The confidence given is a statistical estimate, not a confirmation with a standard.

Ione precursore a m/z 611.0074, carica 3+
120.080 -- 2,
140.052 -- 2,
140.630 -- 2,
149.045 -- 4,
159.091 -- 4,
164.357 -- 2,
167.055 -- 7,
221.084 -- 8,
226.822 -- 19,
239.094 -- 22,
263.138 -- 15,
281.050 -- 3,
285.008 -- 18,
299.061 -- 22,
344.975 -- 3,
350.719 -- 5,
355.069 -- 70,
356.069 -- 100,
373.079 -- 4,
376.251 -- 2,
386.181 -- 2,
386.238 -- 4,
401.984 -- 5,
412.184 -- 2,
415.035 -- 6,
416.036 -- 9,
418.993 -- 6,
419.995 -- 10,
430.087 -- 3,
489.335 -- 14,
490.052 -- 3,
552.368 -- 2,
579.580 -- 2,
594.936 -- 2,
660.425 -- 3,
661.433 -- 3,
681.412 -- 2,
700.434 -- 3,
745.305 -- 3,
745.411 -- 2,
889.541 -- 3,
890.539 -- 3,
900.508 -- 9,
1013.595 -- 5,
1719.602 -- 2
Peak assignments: 120.080 (immonium F), 159.091 (immonium W), 263.138 (y2), 376.251 (b1), 489.335 (b2), 700.434 (b4), 900.508 (b6), 1013.595 (b7)
Peptide matches:
1) [+304.2071]-ALPNAELWQAVAPF 0.90
PTMs: a TMTpro tag on the N-terminus; Elemental formula: C81[13C]7H132N18[15N]2O22; Theoretical neutral mass: 1830.0001 Da; Intensity explained: 13%; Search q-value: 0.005; Protein's organism: Bdellovibrio bacteriovorus; Stretches of unproven order: P3-N4, A5-E6, W8-A12, P13-F14

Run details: The digestion used trypsin. What were the spectra measured on? Orbitrap Fusion Lumos.